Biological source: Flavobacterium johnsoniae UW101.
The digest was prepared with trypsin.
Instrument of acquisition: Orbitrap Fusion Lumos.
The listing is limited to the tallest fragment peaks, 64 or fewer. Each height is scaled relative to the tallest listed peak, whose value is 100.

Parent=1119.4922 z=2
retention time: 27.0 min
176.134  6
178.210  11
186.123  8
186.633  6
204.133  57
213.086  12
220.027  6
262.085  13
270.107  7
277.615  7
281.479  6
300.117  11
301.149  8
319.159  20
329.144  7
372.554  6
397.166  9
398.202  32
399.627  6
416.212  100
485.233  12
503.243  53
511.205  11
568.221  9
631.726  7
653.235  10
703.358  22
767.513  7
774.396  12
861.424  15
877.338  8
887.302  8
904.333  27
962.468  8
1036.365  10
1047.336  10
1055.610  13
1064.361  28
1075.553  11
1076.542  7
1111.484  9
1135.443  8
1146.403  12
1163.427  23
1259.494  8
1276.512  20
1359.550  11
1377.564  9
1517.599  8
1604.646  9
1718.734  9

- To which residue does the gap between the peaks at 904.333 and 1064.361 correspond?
  Observed difference: 160.028. Matching residue: cysteine (C) with carbamidomethylation. Residue mass: 160.031.

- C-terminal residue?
  Lysine, symbol K.

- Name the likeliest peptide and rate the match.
  TC(cam)NNYNHC(cam)VLTSASISPDGK
Conf.: 99%

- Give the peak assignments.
  204.13	y2
319.16	y3
416.21	y4
503.24	y5
703.36	y7
774.40	y8
861.42	y9
962.47	y10
1075.55	y11
262.09	b2
653.24	b5
904.33	b7
1064.36	b8
1163.43	b9
1276.51	b10
1377.56	b11
186.12	y2-18
301.15	y3-18
398.20	y4-18
485.23	y5-18
887.30	b7-17
1047.34	b8-17
1146.40	b9-17
1259.49	b10-17
1359.55	b11-18
1604.65	b14-18
1036.37	a8
213.09	internal PD
270.11	internal PDG
300.12	internal SPD
397.17	internal HC(cam)V
511.21	internal NHC(cam)V

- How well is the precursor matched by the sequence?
  The computed m/z is 1119.4993; the error is therefore -6.4 ppm.

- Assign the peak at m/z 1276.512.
  It is b10 at m/z 1276.512: the first 10 residues (TCNNYNHCVL), charge 1+.